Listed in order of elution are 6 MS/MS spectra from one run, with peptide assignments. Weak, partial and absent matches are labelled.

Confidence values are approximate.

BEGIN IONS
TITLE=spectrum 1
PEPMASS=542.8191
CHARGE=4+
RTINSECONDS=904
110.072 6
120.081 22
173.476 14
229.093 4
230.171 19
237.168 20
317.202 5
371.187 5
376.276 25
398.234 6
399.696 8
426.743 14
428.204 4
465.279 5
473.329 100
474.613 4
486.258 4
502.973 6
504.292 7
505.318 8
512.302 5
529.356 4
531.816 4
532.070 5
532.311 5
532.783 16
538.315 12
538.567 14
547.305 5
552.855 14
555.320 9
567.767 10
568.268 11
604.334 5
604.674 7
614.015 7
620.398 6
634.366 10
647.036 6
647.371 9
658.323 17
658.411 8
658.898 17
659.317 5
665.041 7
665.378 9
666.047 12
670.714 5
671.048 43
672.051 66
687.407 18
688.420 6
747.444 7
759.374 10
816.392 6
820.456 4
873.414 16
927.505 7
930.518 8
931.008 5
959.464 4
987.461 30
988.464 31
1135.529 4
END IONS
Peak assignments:
imm H	110.072
cleaved tag	230.171
y1	376.276
b5^2	426.743
b8^3	474.613
y8^3	504.292
y2	505.318
b9^3	512.302
b3	529.356
b7^2	532.783
precursor-H2O^4	538.315
precursor-NH3^4	538.567
y9^3	547.305
y5^2	552.855
b10^3	555.320
y11^3	614.015
y3	634.366
y7^2	658.898
y4	747.444
y9^2	820.456
Proposed peptide: (tmt)-VTVEH(cam)PDK(tmt)LEEK(tmt)
Confidence: weak
Other candidates: (tmt)-VTVEHPD(cam)K(tmt)LEEK(tmt) [very weak]; (tmt)-VTVE(cam)HPDK(tmt)LEEK(tmt) [very weak]
These differ only in where the modification sits.

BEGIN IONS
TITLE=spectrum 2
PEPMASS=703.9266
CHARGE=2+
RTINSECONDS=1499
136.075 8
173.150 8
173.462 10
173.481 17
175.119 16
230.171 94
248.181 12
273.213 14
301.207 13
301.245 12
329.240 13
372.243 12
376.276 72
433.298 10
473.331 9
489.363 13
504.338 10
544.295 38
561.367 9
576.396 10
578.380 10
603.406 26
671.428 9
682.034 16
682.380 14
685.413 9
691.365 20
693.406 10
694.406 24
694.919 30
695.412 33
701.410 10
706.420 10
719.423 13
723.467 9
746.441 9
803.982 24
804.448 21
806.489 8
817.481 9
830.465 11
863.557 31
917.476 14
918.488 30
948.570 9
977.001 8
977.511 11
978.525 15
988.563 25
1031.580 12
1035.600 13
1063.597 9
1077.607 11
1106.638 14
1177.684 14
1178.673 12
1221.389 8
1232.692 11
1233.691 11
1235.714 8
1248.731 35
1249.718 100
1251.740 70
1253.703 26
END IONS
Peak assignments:
cleaved tag	230.171
a1	273.213
b1	301.207
b2	372.243
y1	376.276
y2	489.363
b4	544.295
y3	603.406
b5	691.365
precursor-H2O^2	694.919
precursor-NH3^2	695.412
b6	804.448
y5	863.557
b7	918.488
b8	1031.580
y7	1035.600
y8	1106.638
Proposed peptide: (tmt)-AAGDFINIK(tmt)
Confidence: very strong
Other candidates: n/a

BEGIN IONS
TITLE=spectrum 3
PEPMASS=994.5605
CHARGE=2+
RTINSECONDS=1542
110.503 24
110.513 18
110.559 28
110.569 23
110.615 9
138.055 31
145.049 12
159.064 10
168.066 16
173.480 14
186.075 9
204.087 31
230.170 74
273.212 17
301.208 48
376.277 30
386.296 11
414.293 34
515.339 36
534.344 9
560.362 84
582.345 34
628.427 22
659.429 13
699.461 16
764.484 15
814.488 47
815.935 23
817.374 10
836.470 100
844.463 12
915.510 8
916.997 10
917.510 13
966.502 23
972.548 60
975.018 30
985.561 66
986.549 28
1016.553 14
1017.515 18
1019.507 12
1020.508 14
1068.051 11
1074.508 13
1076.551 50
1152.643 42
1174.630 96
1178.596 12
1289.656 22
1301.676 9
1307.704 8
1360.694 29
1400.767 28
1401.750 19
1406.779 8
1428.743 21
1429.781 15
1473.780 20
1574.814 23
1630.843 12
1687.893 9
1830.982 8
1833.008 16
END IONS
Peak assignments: -
Proposed peptide: unknown

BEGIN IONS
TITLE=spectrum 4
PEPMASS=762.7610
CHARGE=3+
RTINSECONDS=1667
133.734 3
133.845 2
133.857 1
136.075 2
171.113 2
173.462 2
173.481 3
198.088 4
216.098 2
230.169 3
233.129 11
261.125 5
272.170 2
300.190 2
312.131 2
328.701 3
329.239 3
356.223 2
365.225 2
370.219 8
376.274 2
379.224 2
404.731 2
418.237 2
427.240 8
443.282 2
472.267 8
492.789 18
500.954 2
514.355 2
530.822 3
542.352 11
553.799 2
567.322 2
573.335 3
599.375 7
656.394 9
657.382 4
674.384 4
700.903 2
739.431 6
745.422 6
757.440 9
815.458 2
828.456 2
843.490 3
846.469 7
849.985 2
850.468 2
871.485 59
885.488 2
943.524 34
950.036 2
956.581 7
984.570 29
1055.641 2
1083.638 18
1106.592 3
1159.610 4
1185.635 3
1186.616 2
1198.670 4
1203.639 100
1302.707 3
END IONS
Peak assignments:
imm Y	136.075
internal TN-H2O	198.088
internal TN	216.098
cleaved tag	230.169
internal PY-CO	233.129
internal PY	261.125
y2	272.170
b1	329.239
b3	443.282
y9^2	472.267
a4	514.355
b4	542.352
y10^2	553.799
y5	573.335
b5	599.375
b6	656.394
y6	674.384
b7-H2O	739.431
y7	745.422
b7	757.440
y8-H2O	828.456
a8	843.490
y8	846.469
b8	871.485
y9	943.524
a9	956.581
b9	984.570
a10	1055.641
b10	1083.638
y10	1106.592
y11-H2O	1185.635
y11-NH3	1186.616
y11	1203.639
y12	1302.707
Proposed peptide: (tmt)-VGGVGGTNLVPYPTATTISPR
Confidence: very strong
Other candidates: n/a

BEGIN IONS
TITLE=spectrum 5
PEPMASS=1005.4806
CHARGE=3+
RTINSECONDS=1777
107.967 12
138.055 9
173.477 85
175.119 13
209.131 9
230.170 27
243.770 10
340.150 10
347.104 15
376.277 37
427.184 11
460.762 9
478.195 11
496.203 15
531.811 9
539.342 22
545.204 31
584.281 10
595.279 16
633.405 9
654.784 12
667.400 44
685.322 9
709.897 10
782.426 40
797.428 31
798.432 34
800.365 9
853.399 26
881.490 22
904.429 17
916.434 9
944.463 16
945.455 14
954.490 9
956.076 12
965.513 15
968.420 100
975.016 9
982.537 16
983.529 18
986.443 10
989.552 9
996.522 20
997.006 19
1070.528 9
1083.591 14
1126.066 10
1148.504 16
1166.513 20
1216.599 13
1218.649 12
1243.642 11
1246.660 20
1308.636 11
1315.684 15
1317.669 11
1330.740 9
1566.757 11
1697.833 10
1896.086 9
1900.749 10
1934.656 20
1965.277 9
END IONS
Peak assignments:
cleaved tag	230.170
internal C(cam)AD	347.104
y1	376.277
y2	539.342
internal PTC(cam)AD	545.204
y4	667.400
y5	782.426
b5	853.399
y6	881.490
b6-CH4SO	904.429
y7-NH3	965.513
b6	968.420
y7	982.537
y8	1083.591
b8-H2O	1148.504
b8	1166.513
y9	1246.660
y10	1317.669
Proposed peptide: (tmt)-M(ox)EFEADPTC(cam)ADALAYTTVDGAYK(tmt) picked at isotope +1
Confidence: very strong
Other candidates: n/a

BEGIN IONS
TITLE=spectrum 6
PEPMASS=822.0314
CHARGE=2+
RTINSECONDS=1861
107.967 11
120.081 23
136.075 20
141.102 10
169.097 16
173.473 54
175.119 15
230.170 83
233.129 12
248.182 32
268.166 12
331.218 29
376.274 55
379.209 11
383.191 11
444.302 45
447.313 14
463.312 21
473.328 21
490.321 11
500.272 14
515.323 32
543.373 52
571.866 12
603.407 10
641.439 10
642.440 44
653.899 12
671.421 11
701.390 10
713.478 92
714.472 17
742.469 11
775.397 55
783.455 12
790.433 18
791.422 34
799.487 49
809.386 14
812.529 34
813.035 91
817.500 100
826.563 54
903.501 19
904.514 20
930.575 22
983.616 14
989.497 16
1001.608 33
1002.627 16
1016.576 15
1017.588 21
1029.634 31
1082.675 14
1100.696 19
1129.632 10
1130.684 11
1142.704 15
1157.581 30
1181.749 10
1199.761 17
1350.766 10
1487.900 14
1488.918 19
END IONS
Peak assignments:
cleaved tag	230.170
b1	331.218
y1	376.274
b2	444.302
y2	463.312
b3	543.373
b4	642.440
b5	713.478
y5-H2O	799.487
precursor-H2O^2	813.035
y5	817.500
b6	826.563
y6	930.575
y7-H2O	983.616
y7	1001.608
y8-H2O	1082.675
y8	1100.696
y9-H2O	1181.749
y9	1199.761
Proposed peptide: (tmt)-TIVVALP(ox)IQSK(tmt)
Confidence: moderate
Other candidates: n/a

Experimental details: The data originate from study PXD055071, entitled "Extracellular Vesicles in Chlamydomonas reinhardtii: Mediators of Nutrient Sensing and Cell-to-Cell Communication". Species sampled: Chlamydomonas reinhardtii. Cells grown in TAP or nitrogen-free TAP under continuous light at 25 °C; extracellular vesicles isolated from culture medium and proteins analysed by LC-MS/MS on an Orbitrap Fusion. Conditions of this sample: material: extracellular vesicles from culture medium. The sample was digested using trypsin. Fragmentation: HCD; instrument: Orbitrap Fusion.